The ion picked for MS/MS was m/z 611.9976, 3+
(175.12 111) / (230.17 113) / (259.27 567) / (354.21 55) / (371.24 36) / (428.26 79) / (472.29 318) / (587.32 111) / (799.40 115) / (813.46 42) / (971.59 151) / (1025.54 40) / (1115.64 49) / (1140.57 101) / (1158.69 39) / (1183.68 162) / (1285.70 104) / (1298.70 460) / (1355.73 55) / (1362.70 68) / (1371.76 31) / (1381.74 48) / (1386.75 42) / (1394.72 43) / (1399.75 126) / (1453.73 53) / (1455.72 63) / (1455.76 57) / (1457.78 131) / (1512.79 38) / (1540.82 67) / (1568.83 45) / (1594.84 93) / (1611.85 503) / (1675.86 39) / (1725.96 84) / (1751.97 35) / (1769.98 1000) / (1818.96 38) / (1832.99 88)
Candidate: [TMT6plex]-M[Oxidation]ATK[TMT6plex]EPDDTPVR
Posterior probability: 0.99
Not ruled out: none found
Calculated mass: 1832.9708 Da
Intensity explained: 39%
Cleavages seen: 8 of 11
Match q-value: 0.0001
Protein: DEAD-box ATP-dependent RNA helicase CshA (cshA, P96614)
Position in protein: 422-433
Species: Bacillus subtilis
Neutral mass: 1832.971 Da
Stretches of unproven order: K4-E5, P6-D7, P10-V11
Marked peaks:
  175.12 y1
  230.17 intact tag
  354.21 y3-NH3
  371.24 y3
  472.29 y4
  587.32 y5
  799.40 y7
  971.59 b5-CH4SO
  1183.68 b7-CH4SO
  1285.70 y9
  1298.70 b8-CH4SO
  1362.70 b8
  1386.75 y10
  1399.75 b9-CH4SO
  1457.78 y11

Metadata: Biological source: Bacillus subtilis PY79. Spores lysed in 8 M urea, reduced with TCEP, alkylated with chloroacetamide, digested with LysC and trypsin, C18 desalted, TMT10plex labelled, high-pH reversed-phase fractionated into 8 fractions; nano-UPLC C18 with Orbitrap Fusion Lumos HCD data-dependent acquisition. Peptides were produced with trypsin as the protease.